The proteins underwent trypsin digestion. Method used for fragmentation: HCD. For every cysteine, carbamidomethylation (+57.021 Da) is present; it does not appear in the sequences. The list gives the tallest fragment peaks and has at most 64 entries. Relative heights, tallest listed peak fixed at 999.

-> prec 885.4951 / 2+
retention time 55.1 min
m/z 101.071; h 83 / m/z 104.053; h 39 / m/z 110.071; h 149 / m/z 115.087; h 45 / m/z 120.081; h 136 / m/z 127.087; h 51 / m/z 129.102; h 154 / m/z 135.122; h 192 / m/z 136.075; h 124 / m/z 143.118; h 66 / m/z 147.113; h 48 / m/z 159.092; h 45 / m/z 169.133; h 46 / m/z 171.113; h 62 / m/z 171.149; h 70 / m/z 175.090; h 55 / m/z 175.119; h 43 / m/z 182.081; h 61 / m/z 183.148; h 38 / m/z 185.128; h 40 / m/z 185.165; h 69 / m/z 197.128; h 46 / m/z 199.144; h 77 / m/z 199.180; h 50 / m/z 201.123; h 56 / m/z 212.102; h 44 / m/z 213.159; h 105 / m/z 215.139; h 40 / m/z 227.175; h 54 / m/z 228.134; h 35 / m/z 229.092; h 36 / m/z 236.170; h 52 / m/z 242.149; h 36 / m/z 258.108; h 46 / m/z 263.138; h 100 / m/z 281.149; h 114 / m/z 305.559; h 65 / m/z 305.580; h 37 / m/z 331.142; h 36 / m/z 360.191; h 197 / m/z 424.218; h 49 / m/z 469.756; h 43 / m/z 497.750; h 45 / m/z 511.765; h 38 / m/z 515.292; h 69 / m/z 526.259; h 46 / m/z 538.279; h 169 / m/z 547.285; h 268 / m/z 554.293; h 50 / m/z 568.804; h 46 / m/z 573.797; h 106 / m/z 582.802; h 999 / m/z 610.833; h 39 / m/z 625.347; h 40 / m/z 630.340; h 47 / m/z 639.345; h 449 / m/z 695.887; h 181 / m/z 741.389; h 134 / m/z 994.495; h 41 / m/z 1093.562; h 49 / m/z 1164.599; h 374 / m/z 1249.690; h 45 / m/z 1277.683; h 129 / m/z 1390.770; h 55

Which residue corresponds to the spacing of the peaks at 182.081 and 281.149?
Gap 99.068: valine (V), residue mass 99.068.

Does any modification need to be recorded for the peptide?
None to report.

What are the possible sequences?
GITSRPEPPSAAILVVY
Confidence: confident

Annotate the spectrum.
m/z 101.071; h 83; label ? / m/z 104.053; h 39; label ? / m/z 110.071; h 149; label ? / m/z 115.087; h 45; label ? / m/z 120.081; h 136; label ? / m/z 127.087; h 51; label ? / m/z 129.102; h 154; label ? / m/z 135.122; h 192; label ? / m/z 136.075; h 124; label immonium Y / m/z 143.118; h 66; label a2 / m/z 147.113; h 48; label ? / m/z 159.092; h 45; label ? / m/z 169.133; h 46; label ? / m/z 171.113; h 62; label b2 / m/z 171.149; h 70; label VV-CO internal / m/z 175.090; h 55; label ? / m/z 175.119; h 43; label ? / m/z 182.081; h 61; label y1 / m/z 183.148; h 38; label ? / m/z 185.128; h 40; label AI internal / m/z 185.165; h 69; label LV-CO internal / m/z 197.128; h 46; label IT-H2O internal / m/z 199.144; h 77; label VV internal / m/z 199.180; h 50; label IL-CO internal / m/z 201.123; h 56; label ? / m/z 212.102; h 44; label ? / m/z 213.159; h 105; label LV internal / m/z 215.139; h 40; label IT internal / m/z 227.175; h 54; label IL internal / m/z 228.134; h 35; label ? / m/z 229.092; h 36; label ? / m/z 236.170; h 52; label ? / m/z 242.149; h 36; label ? / m/z 258.108; h 46; label ? / m/z 263.138; h 100; label y2-H2O / m/z 281.149; h 114; label y2 / m/z 305.559; h 65; label ? / m/z 305.580; h 37; label ? / m/z 331.142; h 36; label ? / m/z 360.191; h 197; label ? / m/z 424.218; h 49; label PPSAA internal / m/z 469.756; h 43; label ? / m/z 497.750; h 45; label ? / m/z 511.765; h 38; label b10(2+) / m/z 515.292; h 69; label b5 / m/z 526.259; h 46; label ? / m/z 538.279; h 169; label b11-H2O(2+) / m/z 547.285; h 268; label b11(2+) / m/z 554.293; h 50; label ? / m/z 568.804; h 46; label ? / m/z 573.797; h 106; label b12-H2O(2+) / m/z 582.802; h 999; label b12(2+) / m/z 610.833; h 39; label ? / m/z 625.347; h 40; label ? / m/z 630.340; h 47; label b13-H2O(2+) / m/z 639.345; h 449; label b13(2+) / m/z 695.887; h 181; label b14(2+) / m/z 741.389; h 134; label b7 / m/z 994.495; h 41; label ? / m/z 1093.562; h 49; label b11 / m/z 1164.599; h 374; label b12 / m/z 1249.690; h 45; label a13 / m/z 1277.683; h 129; label b13 / m/z 1390.770; h 55; label b14

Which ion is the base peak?
The ion b12(2+) gives the peak at m/z 582.802; it corresponds to the first 12 residues (GITSRPEPPSAA), charge 2+.